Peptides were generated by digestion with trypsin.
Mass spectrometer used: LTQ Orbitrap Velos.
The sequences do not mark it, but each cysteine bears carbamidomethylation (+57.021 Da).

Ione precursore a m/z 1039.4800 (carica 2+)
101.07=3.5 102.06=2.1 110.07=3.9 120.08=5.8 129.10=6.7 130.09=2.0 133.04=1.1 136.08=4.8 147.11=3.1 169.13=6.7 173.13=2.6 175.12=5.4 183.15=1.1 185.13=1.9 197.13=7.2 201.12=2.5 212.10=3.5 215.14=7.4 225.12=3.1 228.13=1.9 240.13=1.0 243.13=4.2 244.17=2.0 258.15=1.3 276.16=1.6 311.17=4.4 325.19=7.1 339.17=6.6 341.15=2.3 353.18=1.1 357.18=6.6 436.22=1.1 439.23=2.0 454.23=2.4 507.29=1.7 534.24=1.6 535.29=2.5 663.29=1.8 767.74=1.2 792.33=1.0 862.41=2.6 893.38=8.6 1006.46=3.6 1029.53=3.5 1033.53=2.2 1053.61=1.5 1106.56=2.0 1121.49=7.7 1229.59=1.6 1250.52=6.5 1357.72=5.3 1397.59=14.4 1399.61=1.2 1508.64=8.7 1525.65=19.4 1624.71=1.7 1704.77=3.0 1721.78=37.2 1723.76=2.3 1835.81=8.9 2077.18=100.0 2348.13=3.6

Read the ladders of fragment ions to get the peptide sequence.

Precursor at m/z 1039.4800 and 2+, hence neutral mass 2076.945 Da.

The y series goes from the C-terminus, and its starting value is water plus a proton (19.018):
y1 147.11: +128.09 = K
y2 276.16: +129.05 = E
y4 534.24: +258.08 = possibly E + E
y5 663.29: +129.05 = E
y6 792.33: +129.04 = E
y7 893.38: +101.05 = T
y8 1006.46: +113.08 = L/I
y9 1121.49: +115.03 = D
y10 1250.52: +129.03 = E
y11 1397.59: +147.07 = F
y12 1525.65: +128.06 = Q
y13 1624.71: +99.06 = V
y14 1721.78: +97.07 = P
y15 1835.81: +114.03 = N
Difference between MH+ and the last y ion: 242.14 = a gap (could be E + L/I, or K + N, in either order)

b ladder, starting at 1.007 for a proton, read from the N-terminus:
b2 243.13: +242.12 = a gap (could be E + L/I, or K + N, in either order)
b3 357.18: +114.05 = N
b4 454.23: +97.05 = P

From these steps alone: {242.12}NPVQFEDLTEE{258.08}EK. L = Leu or Ile.

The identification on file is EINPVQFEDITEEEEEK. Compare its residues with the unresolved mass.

EI accounts for the 242.12 gap (calc. 242.127).
EE accounts for the 258.08 gap (calc. 258.085).
Its calculated mass is 2076.938 Da, and the precursor gives 2076.945.

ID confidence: 0.99
Matched peaks: Q immonium at 101.07; a1+ at 102.06; F immonium at 120.08; y1-H2O+ at 129.10; y1-NH3+ at 130.09; y1+ at 147.11; internal-PV-CO at 169.13; internal-PV at 197.13; internal-NP at 212.10; a2+ at 215.14; b2-H2O+ at 225.12; internal-IN at 228.13; b2+ at 243.13; y2-H2O+ at 258.15; y2+ at 276.16; internal-NPV at 311.17; internal-INP at 325.19; b3-H2O+ at 339.17; b3+ at 357.18; b4-H2O+ at 436.22; internal-NPVQ at 439.23; b4+ at 454.23; y4+ at 534.24; b5-H2O+ at 535.29; y5+ at 663.29; y6+ at 792.33; y7+ at 893.38; y8+ at 1006.46; y9+ at 1121.49; y10+ at 1250.52; y11+ at 1397.59; y12-NH3+ at 1508.64; y12+ at 1525.65; y13+ at 1624.71; y14-NH3+ at 1704.77; y14+ at 1721.78; y15+ at 1835.81